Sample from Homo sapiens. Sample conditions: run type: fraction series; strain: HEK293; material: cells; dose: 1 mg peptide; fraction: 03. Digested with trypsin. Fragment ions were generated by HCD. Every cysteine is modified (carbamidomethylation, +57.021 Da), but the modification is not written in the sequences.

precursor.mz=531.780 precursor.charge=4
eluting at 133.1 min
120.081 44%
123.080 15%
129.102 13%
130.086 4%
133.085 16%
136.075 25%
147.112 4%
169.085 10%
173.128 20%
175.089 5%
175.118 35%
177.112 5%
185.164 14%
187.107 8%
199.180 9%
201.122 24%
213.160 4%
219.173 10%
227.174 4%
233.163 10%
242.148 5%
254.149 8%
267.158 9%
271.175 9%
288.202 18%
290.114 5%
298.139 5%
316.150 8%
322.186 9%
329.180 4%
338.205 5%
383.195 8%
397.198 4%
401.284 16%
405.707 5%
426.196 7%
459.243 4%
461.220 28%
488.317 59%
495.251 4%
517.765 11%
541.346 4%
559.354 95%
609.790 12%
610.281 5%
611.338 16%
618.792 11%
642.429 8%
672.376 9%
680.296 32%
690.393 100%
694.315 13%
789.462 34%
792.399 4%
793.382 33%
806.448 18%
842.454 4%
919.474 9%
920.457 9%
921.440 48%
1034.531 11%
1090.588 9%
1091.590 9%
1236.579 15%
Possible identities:
1. VQ[Deamidated]HQDALQISDVVMASLLR (uncertain, 50%)
2. VQHQ[Deamidated]DALQISDVVMASLLR (uncertain, 50%)
Source protein: Importin subunit beta-1 (KPNB1, Q14974); Location: 595-613; Taxon: Homo sapiens; Observed mass: 2123.091 Da
Peaks accounted for for the leading candidate:
120.081 44% [?]
123.080 15% [?]
129.102 13% [?]
130.086 4% [?]
133.085 16% [?]
136.075 25% [?]
147.112 4% [?]
169.085 10% [?]
173.128 20% [?]
175.089 5% [?]
175.118 35% [y(1)]
177.112 5% [?]
185.164 14% [?]
187.107 8% [?]
199.180 9% [int(LL-CO)]
201.122 24% [a(2)]
213.160 4% [?]
219.173 10% [?]
227.174 4% [int(LL)]
233.163 10% [?]
242.148 5% [int(LQ)]
254.149 8% [?]
267.158 9% [?]
271.175 9% [y(2)-NH3]
288.202 18% [y(2)]
290.114 5% [int(MAS)]
298.139 5% [int(ISD-H2O)]
316.150 8% [int(ISD)]
322.186 9% [?]
329.180 4% [int(QIS)]
338.205 5% [?]
383.195 8% [?]
397.198 4% [b(7)²⁺]
401.284 16% [y(3)]
405.707 5% [?]
426.196 7% [?]
459.243 4% [?]
461.220 28% [b(8)²⁺]
488.317 59% [y(4)]
495.251 4% [?]
517.765 11% [b(9)²⁺]
541.346 4% [y(5)-H2O]
559.354 95% [y(5)]
609.790 12% [b(11)-H2O²⁺]
610.281 5% [b(11)-NH3²⁺]
611.338 16% [?]
618.792 11% [b(11)²⁺]
642.429 8% [?]
672.376 9% [?]
680.296 32% [b(6)]
690.393 100% [y(6)]
694.315 13% [?]
789.462 34% [y(7)]
792.399 4% [?]
793.382 33% [b(7)]
806.448 18% [?]
842.454 4% [?]
919.474 9% [?]
920.457 9% [?]
921.440 48% [b(8)]
1034.531 11% [b(9)]
1090.588 9% [y(10)]
1091.590 9% [y(10) isotope]
1236.579 15% [b(11)]